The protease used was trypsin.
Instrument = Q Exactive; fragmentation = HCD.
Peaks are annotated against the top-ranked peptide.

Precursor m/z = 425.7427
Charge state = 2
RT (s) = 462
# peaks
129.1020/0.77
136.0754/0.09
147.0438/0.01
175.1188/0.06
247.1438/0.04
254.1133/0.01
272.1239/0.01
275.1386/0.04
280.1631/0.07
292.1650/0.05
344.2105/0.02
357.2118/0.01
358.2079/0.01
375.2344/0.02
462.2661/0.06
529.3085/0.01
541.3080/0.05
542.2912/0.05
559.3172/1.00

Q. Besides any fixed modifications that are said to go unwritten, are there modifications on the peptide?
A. No reportable modification.

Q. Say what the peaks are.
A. y1 (175.1188) | y3 (375.2344) | y4 (462.2661) | y5 (559.3172) | y5++ (280.1631) | y6++ (344.2105) | b2 (292.1650) | y3-NH3 (358.2079) | y5-H2O (541.3080) | y5-NH3 (542.2912) | b2-NH3 (275.1386) | PSS-H2O internal (254.1133) | PSS internal (272.1239) | immonium Y (136.0754)

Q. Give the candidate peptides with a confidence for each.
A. YKPSSLR
Probability correct: 99%

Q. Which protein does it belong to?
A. NADH dehydrogenase [ubiquinone] 1 beta subcomplex subunit 4 (NDUFB4, O95168), residues 6 to 12.

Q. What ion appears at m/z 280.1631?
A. For m/z 280.1631, the assignment is y5++: the last 5 residues (PSSLR), charge 2+.

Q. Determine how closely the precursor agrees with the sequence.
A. The computed m/z is 425.7427; the error is therefore 0.0 ppm.